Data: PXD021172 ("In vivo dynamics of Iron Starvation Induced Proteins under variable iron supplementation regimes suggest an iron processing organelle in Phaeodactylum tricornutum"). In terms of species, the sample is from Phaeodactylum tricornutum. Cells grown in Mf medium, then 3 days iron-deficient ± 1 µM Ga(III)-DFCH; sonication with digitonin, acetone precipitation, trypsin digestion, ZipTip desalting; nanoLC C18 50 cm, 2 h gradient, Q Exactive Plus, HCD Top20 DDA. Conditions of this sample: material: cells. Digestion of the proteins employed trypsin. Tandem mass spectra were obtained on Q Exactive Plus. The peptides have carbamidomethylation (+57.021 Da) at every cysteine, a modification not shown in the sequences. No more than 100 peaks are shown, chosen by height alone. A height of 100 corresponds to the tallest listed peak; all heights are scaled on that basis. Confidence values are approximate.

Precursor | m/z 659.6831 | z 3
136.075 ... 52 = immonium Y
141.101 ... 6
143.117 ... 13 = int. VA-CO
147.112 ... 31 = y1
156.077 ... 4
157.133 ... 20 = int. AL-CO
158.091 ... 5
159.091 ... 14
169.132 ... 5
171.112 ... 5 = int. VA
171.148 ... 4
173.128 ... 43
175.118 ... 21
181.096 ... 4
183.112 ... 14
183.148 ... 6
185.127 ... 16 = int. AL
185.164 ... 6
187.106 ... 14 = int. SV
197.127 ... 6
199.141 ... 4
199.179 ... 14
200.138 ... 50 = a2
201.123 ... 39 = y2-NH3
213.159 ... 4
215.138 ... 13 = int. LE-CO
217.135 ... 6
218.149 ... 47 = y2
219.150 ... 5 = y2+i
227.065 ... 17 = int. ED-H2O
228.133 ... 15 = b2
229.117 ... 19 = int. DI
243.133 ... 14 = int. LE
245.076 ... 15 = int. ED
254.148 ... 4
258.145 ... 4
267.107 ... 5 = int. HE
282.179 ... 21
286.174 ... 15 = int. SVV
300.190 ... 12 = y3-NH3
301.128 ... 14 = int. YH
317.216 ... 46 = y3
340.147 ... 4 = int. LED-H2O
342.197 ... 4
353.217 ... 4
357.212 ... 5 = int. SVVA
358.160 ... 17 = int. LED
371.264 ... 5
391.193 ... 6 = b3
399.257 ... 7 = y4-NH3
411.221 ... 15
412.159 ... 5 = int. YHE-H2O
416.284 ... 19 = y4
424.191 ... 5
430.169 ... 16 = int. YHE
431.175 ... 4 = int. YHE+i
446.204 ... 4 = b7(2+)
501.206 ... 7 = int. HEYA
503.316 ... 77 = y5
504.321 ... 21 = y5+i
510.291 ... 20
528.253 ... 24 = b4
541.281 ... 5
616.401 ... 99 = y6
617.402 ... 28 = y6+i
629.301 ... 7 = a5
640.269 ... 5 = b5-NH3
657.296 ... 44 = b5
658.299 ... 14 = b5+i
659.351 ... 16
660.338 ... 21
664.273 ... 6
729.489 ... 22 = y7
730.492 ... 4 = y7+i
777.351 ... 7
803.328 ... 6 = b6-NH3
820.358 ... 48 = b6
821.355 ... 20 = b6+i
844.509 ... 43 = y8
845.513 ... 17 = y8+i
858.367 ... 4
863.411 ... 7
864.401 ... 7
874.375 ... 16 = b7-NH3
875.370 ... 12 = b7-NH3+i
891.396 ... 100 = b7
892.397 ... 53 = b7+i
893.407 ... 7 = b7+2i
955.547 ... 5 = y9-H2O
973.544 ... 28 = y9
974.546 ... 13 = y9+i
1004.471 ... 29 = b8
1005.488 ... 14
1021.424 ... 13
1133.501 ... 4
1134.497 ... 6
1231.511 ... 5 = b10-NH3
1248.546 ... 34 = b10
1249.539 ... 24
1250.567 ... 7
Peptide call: NLYHEYALEDILSVVAK
Confidence: 99%
Runners-up: none
Modified residues: none
Mass error: +1.0 ppm
Bond coverage: 15 of 16
From protein: Citrate synthase (PHATRDRAFT_30145, B7G9P5)
Position in protein: 199-215
Order not fixed by the main ion series: N1-L2